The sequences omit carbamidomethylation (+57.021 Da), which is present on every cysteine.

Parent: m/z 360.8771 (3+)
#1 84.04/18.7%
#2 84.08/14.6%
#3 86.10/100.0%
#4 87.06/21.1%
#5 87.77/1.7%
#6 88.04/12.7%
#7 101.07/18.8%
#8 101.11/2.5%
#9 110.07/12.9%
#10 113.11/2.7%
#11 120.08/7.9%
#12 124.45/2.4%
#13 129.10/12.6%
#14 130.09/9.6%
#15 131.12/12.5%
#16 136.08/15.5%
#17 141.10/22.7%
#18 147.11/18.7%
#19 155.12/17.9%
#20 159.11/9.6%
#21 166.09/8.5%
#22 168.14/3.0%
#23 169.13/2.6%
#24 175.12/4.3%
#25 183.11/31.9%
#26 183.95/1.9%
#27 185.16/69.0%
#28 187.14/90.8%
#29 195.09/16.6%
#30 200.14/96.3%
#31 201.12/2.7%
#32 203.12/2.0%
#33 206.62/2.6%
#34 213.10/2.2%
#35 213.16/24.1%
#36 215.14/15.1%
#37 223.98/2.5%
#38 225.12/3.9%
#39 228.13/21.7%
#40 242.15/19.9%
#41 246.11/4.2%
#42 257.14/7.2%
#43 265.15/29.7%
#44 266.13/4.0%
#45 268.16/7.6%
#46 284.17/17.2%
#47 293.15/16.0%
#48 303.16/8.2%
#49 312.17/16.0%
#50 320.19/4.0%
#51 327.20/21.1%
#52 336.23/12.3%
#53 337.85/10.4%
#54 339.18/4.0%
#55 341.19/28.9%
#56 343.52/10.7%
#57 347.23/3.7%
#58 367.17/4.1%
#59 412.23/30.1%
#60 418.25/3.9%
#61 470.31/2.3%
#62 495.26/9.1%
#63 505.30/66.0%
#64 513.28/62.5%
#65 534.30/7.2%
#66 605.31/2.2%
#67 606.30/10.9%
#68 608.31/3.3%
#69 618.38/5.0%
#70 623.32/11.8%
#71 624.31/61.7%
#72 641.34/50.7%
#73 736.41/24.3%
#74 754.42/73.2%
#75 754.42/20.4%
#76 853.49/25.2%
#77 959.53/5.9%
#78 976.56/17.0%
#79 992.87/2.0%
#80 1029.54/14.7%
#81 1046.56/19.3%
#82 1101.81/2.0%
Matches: {"NLVLQTAGHK": "99%"}
Modified residues: none
Molecular formula: C47H81N15O14
Calculated monoisotopic mass: 1079.6087 Da
Precursor error: +0.7 ppm
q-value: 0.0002
Peak labels: 84.04 = imm(Q-NH3), 84.08 = imm(K-NH3), 86.10 = imm(L/I), 87.06 = a1, 101.07 = imm(Q), 101.11 = imm(K), 110.07 = imm(H), 129.10 = y1-H2O, 130.09 = y1-NH3, 147.11 = y1, 185.16 = internal LV-CO, 195.09 = internal GH, 200.14 = a2, 206.62 = y4++, 213.16 = internal LV, 228.13 = b2, 242.15 = internal LQ, 257.14 = y5++, 266.13 = internal AGH, 284.17 = y2, 312.17 = y6-H2O++, 327.20 = b3, 341.19 = y3, 367.17 = internal TAGH, 412.23 = y4, 418.25 = y8-H2O++, 495.26 = y5-H2O, 513.28 = y5, 623.32 = y6-H2O, 624.31 = y6-NH3, 641.34 = y6, 736.41 = y7-H2O, 754.42 = y7, 853.49 = y8

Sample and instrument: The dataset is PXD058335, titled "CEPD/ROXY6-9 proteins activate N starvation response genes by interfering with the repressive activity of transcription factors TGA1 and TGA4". Sampled organism(s): Arabidopsis thaliana. Proximity labeling (TurboID) was used to identify proteins near the glutaredoxin-like protein ROXY9/CEPD in Arabidopsis roots, to understand how CEPDs activate nitrogen starvation response genes through TGA1/TGA4 transcription factors. Roots from UBQ10:HA2-TurboID-ROXY9 lines (cepd quadruple mutant background) and a UBQ10:HA2-TurboID control line, grown under full-nutrition or full-to-low nitrogen transfer regimes, were biotin-labeled in 4 independent experiments. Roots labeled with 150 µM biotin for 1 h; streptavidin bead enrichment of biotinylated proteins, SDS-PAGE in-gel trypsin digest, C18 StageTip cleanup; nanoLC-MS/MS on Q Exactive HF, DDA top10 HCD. Recorded for this sample: strain: Col-0; material: root; treatment: biotin 150 µM, 1 h; extract: streptavidin pull-down of biotinylated proteins. The proteins had been digested by trypsin. The mass spectrometer used for acquisition was Q Exactive HF. The peak lists were processed by MaxQuant, which moves fragments of known charge to their 1+ m/z.